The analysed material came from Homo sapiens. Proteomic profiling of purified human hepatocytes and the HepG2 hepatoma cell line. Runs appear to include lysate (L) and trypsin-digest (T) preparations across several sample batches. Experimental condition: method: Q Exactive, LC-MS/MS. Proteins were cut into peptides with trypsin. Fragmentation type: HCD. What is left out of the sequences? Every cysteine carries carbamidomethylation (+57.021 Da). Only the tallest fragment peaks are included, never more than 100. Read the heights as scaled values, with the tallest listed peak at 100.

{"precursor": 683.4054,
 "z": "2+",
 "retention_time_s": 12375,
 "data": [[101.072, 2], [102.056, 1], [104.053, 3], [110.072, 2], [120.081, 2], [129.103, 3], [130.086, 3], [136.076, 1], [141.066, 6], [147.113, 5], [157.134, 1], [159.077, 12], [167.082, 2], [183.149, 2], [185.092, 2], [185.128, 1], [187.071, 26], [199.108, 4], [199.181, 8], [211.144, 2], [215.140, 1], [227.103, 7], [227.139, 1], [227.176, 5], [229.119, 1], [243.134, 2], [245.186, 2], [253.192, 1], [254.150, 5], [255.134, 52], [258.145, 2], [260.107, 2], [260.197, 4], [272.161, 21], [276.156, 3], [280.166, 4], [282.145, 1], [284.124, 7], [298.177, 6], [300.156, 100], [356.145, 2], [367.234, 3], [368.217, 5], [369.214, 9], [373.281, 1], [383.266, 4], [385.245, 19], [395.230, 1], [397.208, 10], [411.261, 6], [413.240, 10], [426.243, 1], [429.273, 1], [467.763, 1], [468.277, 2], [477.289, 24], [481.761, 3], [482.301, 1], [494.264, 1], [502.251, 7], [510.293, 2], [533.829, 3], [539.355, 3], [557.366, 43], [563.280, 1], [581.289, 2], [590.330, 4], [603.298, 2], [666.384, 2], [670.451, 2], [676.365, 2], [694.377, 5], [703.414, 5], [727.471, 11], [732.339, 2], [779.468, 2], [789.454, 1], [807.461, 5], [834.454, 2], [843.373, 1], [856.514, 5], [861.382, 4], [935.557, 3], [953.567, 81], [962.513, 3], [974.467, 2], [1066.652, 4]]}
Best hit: N[+0.9840]ALLPEGIPSLLK (99%)
Modifications: deamidation on N1; Formula: C63H108N14O19; Precursor mass error: +3.5 ppm; Share of listed intensity explained: 73%; Protein match: Microsomal triglyceride transfer protein large subunit (MTTP, P55157); Residues: 479-491; Observed mass: 1364.796 Da; Stretches of unproven order: N1-A2, P9-S10
Peak assignments:
m/z 102.056: immonium E
m/z 129.103: y1-H2O
m/z 130.086: y1-NH3
m/z 147.113: y1
m/z 157.134: internal AL-CO
m/z 159.077: a2
m/z 167.082: internal PS-H2O
m/z 183.149: internal LP-CO
m/z 185.092: internal PS
m/z 185.128: internal AL
m/z 187.071: b2
m/z 199.108: internal PE-CO
m/z 199.181: internal LL-CO
m/z 211.144: internal LP
m/z 227.103: internal PE
m/z 227.176: internal LL
m/z 260.197: y2
m/z 272.161: a3
m/z 280.166: internal IPS-H2O
m/z 282.145: b3-H2O
m/z 284.124: internal PEG
m/z 298.177: internal IPS
m/z 300.156: b3
m/z 373.281: y3
m/z 385.245: a4
m/z 395.230: b4-H2O
m/z 397.208: internal LPEG
m/z 411.261: internal IPSL
m/z 413.240: b4
m/z 468.277: y9-H2O++
m/z 477.289: y9++
m/z 482.301: a5
m/z 494.264: internal PEGIP
m/z 510.293: b5
m/z 533.829: y10++
m/z 539.355: y5-H2O
m/z 557.366: y5
m/z 581.289: internal PEGIPS
m/z 670.451: y6
m/z 727.471: y7
m/z 856.514: y8
m/z 935.557: y9-H2O
m/z 953.567: y9
m/z 1066.652: y10